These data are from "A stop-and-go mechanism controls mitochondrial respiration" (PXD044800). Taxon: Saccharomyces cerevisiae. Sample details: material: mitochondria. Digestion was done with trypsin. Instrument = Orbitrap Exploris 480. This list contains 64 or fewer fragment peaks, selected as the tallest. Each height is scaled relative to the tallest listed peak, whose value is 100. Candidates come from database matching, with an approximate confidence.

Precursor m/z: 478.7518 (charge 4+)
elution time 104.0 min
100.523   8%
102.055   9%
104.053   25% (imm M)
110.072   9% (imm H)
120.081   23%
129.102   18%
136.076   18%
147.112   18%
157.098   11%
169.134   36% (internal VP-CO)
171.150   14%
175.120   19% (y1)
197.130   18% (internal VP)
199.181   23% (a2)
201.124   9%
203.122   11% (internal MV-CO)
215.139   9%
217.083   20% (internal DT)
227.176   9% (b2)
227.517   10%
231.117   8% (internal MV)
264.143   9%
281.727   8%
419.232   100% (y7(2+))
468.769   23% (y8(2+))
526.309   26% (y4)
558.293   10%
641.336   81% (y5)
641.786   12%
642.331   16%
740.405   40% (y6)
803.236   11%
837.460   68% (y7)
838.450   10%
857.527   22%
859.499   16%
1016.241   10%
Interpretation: LLDTDTSMVVPVDTHIR
Conf.: 90%
Also possible: -
Formula: C82H138N22O28S
Error: +0.5 ppm
Share of listed intensity explained: 65%
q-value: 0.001
Organism: Saccharomyces cerevisiae
Precursor neutral mass: 1910.978 Da
Order taken from the database: D3-V9, T14-I16